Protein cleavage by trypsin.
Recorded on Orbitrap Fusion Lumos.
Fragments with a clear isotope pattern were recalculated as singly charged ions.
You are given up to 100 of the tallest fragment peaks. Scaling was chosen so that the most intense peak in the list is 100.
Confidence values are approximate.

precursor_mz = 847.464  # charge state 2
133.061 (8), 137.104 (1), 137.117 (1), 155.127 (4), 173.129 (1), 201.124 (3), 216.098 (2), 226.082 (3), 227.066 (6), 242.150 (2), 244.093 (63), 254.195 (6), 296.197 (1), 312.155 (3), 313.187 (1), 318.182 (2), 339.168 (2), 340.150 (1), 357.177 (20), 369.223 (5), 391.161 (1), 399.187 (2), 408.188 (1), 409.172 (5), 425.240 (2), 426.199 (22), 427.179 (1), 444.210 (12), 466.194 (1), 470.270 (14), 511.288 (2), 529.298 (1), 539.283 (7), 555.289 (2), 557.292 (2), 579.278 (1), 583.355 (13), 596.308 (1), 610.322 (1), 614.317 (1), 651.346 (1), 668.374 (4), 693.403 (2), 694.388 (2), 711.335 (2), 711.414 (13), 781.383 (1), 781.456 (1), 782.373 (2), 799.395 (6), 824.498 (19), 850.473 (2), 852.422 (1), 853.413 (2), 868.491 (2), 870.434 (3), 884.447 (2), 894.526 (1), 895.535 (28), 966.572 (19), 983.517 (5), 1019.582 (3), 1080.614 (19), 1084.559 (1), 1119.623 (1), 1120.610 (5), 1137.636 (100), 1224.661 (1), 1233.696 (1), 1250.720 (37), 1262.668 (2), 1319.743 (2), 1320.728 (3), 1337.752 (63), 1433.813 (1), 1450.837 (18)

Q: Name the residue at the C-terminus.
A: Lysine, i.e. K.

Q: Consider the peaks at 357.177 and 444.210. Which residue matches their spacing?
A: Observed 87.033, residue mass 87.032, matched to serine (S).

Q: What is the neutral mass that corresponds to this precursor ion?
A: 1692.913 Da = 2 × (m/z − 1.00728).

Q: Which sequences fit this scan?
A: DQLSLGNAALQITDVK(+8.01) - 0.99

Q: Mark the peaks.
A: 137.117 y1-18, 155.127 y1, 173.129 internal-LS-28, 201.124 internal-LS, 216.098 a2, 226.082 b2-18, 227.066 b2-17, 242.150 internal-QL, 244.093 b2, 254.195 y2, 313.187 internal-ALQ, 339.168 b3-18, 340.150 b3-17, 357.177 b3, 369.223 y3, 426.199 b4-18, 427.179 b4-17, 444.210 b4, 470.270 y4, 529.298 a5, 539.283 b5-18, 557.292 b5, 583.355 y5, 596.308 b6-18, 614.317 b6, 693.403 y6-18, 694.388 y6-17, 711.335 b7-17, 711.414 y6, 781.383 b8-18, 782.373 b8-17, 799.395 b8, 824.498 y7, 852.422 b9-18, 853.413 b9-17, 870.434 b9, 895.535 y8, 966.572 y9, 983.517 b10, 1080.614 y10, 1119.623 y11-18, 1120.610 y11-17, 1137.636 y11, 1224.661 b12, 1233.696 y12-17, 1250.720 y12, 1319.743 y13-18, 1320.728 y13-17, 1337.752 y13, 1433.813 y14-17, 1450.837 y14